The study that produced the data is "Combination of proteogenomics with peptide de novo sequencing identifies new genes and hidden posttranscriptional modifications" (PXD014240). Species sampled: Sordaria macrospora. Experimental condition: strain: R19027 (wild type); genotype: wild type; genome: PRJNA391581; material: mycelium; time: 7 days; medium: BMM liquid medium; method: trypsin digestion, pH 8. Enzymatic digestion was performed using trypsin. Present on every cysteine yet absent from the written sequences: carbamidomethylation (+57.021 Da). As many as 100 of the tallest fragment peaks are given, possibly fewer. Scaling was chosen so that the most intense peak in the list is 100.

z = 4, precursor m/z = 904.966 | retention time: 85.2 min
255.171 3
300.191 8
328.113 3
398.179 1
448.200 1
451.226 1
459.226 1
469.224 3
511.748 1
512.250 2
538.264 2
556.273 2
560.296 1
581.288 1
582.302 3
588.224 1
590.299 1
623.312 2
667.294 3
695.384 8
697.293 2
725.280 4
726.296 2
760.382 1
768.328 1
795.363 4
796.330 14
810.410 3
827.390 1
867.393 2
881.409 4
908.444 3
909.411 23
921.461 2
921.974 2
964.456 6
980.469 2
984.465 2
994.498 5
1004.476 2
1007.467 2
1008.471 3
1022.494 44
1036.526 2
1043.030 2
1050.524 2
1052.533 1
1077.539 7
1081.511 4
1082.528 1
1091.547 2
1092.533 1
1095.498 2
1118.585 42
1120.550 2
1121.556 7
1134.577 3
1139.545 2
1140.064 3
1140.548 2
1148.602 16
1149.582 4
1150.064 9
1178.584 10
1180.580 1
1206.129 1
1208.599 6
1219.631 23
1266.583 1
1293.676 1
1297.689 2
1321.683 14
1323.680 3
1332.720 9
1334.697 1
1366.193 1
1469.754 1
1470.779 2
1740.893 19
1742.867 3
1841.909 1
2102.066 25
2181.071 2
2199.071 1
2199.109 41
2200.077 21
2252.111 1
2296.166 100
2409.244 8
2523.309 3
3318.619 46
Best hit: SLVPDDPYHALLPPPYTPSSHLTPLIQSEFER
Confidence: 98%
Mods: none; Formula: C167H250N40O50; Bond coverage: 16 of 31; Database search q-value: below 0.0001; Organism: Sordaria macrospora; Measured neutral mass: 3615.835 Da; Residues the ladder does not order: S1-V3, P4-A10, P15-Y16, P18-S20, P24-L25, S28-E29, F30-R32
Assigned peaks: 451.23 y3; 667.29 y5; 795.36 y6; 398.18 y6++; 908.44 y7; 1118.59 y9; 1219.63 y10; 1332.72 y11; 1469.75 y12; 1740.89 y15; 1841.91 y16; 921.46 y16++; 2102.07 y18; 2199.11 y19; 2296.17 y20; 1148.60 y20++; 2409.24 y21; 300.19 b3; 1095.50 b10; 1208.60 b11; 1321.68 b12; 994.50 y17-NH3++; 1043.03 y18-NH3++; 2181.07 y19-H2O; 1091.55 y19-NH3++; 1140.06 y20-NH3++; 1293.68 a12; 328.11 internal-PDD; 459.23 internal-PPYT; 556.27 internal-PPPYT; 582.30 internal-PYHAL; 623.31 internal-PSSHLT; 695.38 internal-PYHALL